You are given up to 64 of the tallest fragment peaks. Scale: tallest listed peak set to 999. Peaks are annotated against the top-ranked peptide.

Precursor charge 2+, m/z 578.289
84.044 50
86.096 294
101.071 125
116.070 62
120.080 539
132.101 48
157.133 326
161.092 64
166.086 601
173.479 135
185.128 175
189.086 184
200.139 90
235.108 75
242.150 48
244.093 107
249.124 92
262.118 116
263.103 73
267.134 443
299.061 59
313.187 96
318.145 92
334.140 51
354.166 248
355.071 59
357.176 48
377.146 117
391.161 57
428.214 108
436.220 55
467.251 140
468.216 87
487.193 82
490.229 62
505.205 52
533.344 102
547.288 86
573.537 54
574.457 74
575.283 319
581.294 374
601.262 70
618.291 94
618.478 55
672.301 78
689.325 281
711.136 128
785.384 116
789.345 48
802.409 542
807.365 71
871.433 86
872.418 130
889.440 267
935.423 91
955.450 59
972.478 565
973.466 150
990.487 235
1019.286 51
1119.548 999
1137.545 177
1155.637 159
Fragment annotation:
y1 166.09
y2 267.13
y3 354.17
y4 467.25
y5 581.29
b2 185.13
b3 313.19
b4 428.21
b5 575.28
b6 689.33
b7 802.41
b8 889.44
b9 990.49
y2-H2O 249.12
b6-NH3 672.30
b7-NH3 785.38
b8-H2O 871.43
b8-NH3 872.42
b9-H2O 972.48
b9-NH3 973.47
a2 157.13
a5 547.29
int. ST-CO 161.09
int. ST 189.09
int. DF-CO 235.11
int. LQ 242.15
int. QD 244.09
int. FN 262.12
int. DF 263.10
int. LQD 357.18
int. DFN 377.15
int. QDF 391.16
int. DFNI 490.23
int. QDFN 505.21
imm. Q-NH3 84.04
imm. L/I 86.10
imm. Q 101.07
imm. F 120.08
Likeliest peptide: ALQDFNISTF, probability 99%
Formula: C53H78N12O17
Intensity explained: 71%
Bonds covered: 8 of 9
Species: Homo sapiens
Stretches of unproven order: A1-L2

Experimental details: Sampled organism(s): Homo sapiens. Recorded for this sample: run type: fraction series; strain: SK-N-MC expressing HLA-A*02:01; material: cells; health: Ewing sarcoma; treatment: untreated; extract: HLA class I peptides (bb7.2 immunoprecipitation); fraction: 9. Enzyme field: none; sample not digested. Source instrument: Orbitrap Fusion.